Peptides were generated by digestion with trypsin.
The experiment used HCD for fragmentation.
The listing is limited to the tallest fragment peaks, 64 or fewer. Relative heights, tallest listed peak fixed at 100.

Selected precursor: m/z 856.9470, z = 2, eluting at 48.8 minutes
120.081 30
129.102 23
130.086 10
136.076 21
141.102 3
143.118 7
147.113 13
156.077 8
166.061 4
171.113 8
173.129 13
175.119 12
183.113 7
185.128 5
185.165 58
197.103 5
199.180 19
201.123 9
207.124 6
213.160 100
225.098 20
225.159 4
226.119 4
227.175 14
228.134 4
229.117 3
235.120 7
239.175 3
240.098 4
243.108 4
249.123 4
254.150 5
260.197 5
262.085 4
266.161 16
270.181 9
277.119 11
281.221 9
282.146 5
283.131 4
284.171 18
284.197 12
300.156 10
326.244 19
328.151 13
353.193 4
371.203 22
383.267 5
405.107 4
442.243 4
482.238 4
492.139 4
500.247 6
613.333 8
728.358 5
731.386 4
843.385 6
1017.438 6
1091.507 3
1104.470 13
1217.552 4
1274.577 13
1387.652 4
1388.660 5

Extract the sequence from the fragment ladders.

The precursor has m/z 856.9470 and charge 2+, which gives a neutral mass of 1711.879 Da.

The y ions, taken from the C-terminus, build up from water plus a proton (19.018):
y1 147.113: +128.095 = K
y2 284.171: +137.058 = H
y3 371.203: +87.032 = S
y4 500.247: +129.044 = E
y5 613.333: +113.086 = L/I
y6 728.358: +115.025 = D
y7 843.385: +115.027 = D
y ion 1017.438: +174.053 = maybe S + S
y ion 1104.470: +87.032 = S
y ion 1217.552: +113.082 = L/I
y ion 1274.577: +57.025 = G
y ion 1387.652: +113.075 = L/I
What is left from the last y ion to MH+: 325.23 = an unread stretch

b series, read from the N-terminus, starting from a proton (1.007):
b2 213.160: +212.153 = maybe L/I + V; order not shown
b3 326.244: +113.084 = L/I

Reading, N- to C-terminus: [212.153 Da]LLGLS[174.053 Da]DDLESHK (unresolved stretches are given as masses). I and L are not distinguished.

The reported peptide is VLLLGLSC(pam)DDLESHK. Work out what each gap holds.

VL weighs 212.152, for the gap of 212.153.
C(pam) weighs 174.046, for the gap of 174.053.
Calculated mass 1711.881 Da; observed 1711.879 Da.

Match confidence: high
Labelled peaks: 129.102 [y_1-H2O], 130.086 [y_1-NH3], 143.118 [internal LG-CO], 147.113 [y_1], 171.113 [internal LG], 173.129 [internal LS-CO], 183.113 [internal LS-H2O], 185.165 [a_2], 197.103 [internal SH-CO], 199.180 [internal LL-CO], 201.123 [internal LS], 213.160 [b_2], 225.098 [internal SH], 227.175 [internal LL], 229.117 [internal DL], 262.085 [internal SC(pam)], 266.161 [y_2-H2O], 284.171 [y_2], 284.197 [internal LLG], 326.244 [b_3], 353.193 [y_3-H2O], 371.203 [y_3], 405.107 [internal C(pam)DD], 482.238 [y_4-H2O], 492.139 [internal SC(pam)DD], 500.247 [y_4], 613.333 [y_5], 728.358 [y_6], 843.385 [y_7], 1017.438 [y_8], 1104.470 [y_9], 1217.552 [y_10], 1274.577 [y_11], 1387.652 [y_12], 1388.660 [y_12 M+1]